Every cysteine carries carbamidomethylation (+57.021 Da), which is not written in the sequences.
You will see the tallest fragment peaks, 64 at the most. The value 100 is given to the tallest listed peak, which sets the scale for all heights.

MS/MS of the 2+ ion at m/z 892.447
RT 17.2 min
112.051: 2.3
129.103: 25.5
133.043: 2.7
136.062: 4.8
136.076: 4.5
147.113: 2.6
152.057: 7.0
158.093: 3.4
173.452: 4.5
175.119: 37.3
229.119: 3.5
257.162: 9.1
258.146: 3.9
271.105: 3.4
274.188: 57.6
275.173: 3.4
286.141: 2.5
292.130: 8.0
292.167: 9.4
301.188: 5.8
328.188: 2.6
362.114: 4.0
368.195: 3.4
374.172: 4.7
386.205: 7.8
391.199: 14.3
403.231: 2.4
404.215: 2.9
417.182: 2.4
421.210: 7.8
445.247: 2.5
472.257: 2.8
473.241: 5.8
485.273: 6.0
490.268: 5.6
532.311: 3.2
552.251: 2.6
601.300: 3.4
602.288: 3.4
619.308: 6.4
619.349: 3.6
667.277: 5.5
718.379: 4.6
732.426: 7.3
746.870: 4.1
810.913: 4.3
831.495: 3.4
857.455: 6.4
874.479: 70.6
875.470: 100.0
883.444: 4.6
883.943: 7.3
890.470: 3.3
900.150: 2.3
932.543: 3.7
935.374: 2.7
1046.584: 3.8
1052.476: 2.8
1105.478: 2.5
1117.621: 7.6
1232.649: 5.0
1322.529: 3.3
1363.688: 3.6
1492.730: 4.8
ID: YKEMDANTVLSKEQK (99%)
Formula: C76H126N20O27S
Backbone bonds with an ion: 14 of 14
Observed mass: 1782.879 Da
Matched peaks: 147.113 = y1, 275.173 = y2, 404.215 = y3, 532.311 = y4, 619.349 = y5, 732.426 = y6, 831.495 = y7, 932.543 = y8, 1046.584 = y9, 1117.621 = y10, 1232.649 = y11, 1363.688 = y12, 1492.730 = y13, 746.870 = y13(2+), 810.913 = y14(2+), 292.167 = b2, 421.210 = b3, 552.251 = b4, 667.277 = b5, 1052.476 = b9, 129.103 = y1-H2O, 257.162 = y2-H2O, 258.146 = y2-NH3, 386.205 = y3-H2O, 883.444 = precursor-H2O(2+), 883.943 = precursor-NH3(2+), 136.076 = imm Y

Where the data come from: The sample: organism: mouse cecal microbiota; treatment: 100% U-13C glucose labelling; medium: deoxygenated M9 medium with 0.3 g/L sodium thioglycolate; setting: anaerobic incubation. The peptides come from proteins digested with trypsin. Acquisition details: instrument Orbitrap Fusion Lumos, fragmentation HCD.